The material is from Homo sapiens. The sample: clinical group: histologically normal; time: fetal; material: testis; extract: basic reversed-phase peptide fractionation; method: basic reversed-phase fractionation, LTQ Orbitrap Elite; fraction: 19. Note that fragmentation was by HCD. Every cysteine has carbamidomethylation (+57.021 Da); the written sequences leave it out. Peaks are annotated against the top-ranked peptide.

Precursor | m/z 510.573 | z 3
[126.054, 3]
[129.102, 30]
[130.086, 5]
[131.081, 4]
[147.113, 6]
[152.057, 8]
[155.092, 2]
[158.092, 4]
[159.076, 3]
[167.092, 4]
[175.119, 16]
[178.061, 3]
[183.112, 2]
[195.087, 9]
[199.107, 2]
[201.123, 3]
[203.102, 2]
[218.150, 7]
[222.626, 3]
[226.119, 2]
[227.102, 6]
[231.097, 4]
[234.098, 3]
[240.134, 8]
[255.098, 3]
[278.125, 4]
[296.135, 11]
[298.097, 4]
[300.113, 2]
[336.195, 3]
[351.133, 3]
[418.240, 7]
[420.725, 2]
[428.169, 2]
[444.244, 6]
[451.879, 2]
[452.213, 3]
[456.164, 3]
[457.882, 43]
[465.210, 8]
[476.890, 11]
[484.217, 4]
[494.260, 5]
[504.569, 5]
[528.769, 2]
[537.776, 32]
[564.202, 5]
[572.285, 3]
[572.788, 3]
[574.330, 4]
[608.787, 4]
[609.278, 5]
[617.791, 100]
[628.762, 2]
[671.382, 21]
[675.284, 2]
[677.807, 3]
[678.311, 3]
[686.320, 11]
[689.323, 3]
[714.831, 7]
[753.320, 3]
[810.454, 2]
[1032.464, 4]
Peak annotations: 175.119 is y1 +R, 418.240 is y4 +SGV, 574.330 is y6 +GV, 671.382 is y7 +P, 336.195 is y7^2, 494.260 is y9^2 +CR, 537.776 is y10^2 +S, 617.791 is y11^2 +C, 686.320 is y12^2 +H, 457.882 is y12^3, 714.831 is y13^2 +G, 476.890 is y13^3, 159.076 is b2 +TG, 296.135 is b3 +H, 456.164 is b4 +C, 628.762 is b12^2, 158.092 is y1-NH3, 810.454 is y8-NH3, 528.769 is y10-H2O^2, 608.787 is y11-H2O^2, 609.278 is y11-NH3^2, 677.807 is y12-NH3^2, 278.125 is b3-H2O, 131.081 is a2, 428.169 is a4, 504.569 is parent-H2O^3, 167.092 is GH-CO internal, 195.087 is GH internal, 298.097 is HC internal, 564.202 is CSCR internal, 678.311 is y12-NH3^2 M+1
Suggested sequence: TGHCSCRPGVSGVR
Certainty: 99%
Modified residues: only the fixed ones
Molecular formula: C59H100N24O20S2
Calculated monoisotopic mass: 1528.6987 Da
Bond coverage: 10 of 13
Protein match: Laminin subunit beta-2 (LAMB2, P55268)
Species: Homo sapiens
Residues whose order the peaks leave open: C6-R7, G9-V10, S11-G12